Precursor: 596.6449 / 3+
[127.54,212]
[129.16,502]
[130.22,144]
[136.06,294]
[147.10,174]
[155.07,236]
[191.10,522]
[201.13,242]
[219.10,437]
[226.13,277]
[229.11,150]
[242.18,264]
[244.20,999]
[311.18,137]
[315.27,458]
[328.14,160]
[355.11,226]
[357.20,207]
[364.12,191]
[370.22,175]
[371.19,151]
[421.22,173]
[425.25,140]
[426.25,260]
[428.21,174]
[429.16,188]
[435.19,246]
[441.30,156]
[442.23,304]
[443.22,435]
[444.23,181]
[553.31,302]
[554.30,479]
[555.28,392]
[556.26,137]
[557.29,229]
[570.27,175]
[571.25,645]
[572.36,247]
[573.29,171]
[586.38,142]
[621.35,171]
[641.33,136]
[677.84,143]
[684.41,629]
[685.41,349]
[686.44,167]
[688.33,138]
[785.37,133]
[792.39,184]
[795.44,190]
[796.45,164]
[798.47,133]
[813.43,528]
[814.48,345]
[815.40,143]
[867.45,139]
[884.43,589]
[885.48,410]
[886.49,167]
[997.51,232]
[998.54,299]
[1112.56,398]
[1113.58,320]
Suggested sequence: M[Oxidation]ATDLKDLAEIQQAPK, secure, 99%
Chemical formula: C76H130N20O27S | Calculated mass: 1786.9135 Da | Share of listed intensity explained: 63% | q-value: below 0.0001 | Protein's organism: Trichodesmium erythraeum | Measured neutral mass: 1786.913 Da
Peak annotations:
147.10 y1
244.20 y2
315.27 y3
443.22 y4
571.25 y5
684.41 y6
813.43 y7
884.43 y8
997.51 y9
1112.56 y10
557.29 y10 2+
621.35 y11 2+
677.84 y12 2+
785.37 y14 2+
219.10 b2
435.19 b4
129.16 y1-H2O
226.13 y2-H2O
425.25 y4-H2O
426.25 y4-NH3
554.30 y5-NH3
795.44 y7-H2O
867.45 y8-NH3
201.13 b2-H2O
191.10 a2
444.23 y4 M+1
572.36 y5 M+1
685.41 y6 M+1
814.48 y7 M+1
885.48 y8 M+1
1113.58 y10 M+1

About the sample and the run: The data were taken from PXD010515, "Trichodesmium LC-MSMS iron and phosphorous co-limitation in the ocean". Sample: Trichodesmium erythraeum IMS101. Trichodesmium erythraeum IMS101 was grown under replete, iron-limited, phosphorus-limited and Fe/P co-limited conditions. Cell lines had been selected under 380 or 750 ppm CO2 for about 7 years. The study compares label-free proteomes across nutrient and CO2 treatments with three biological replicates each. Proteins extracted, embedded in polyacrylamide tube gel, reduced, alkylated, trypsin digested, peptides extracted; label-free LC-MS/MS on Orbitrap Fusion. The peptides result from digestion with trypsin. For these measurements the instrument was Orbitrap Fusion. The fragment scans are low resolution (about ±0.5 m/z).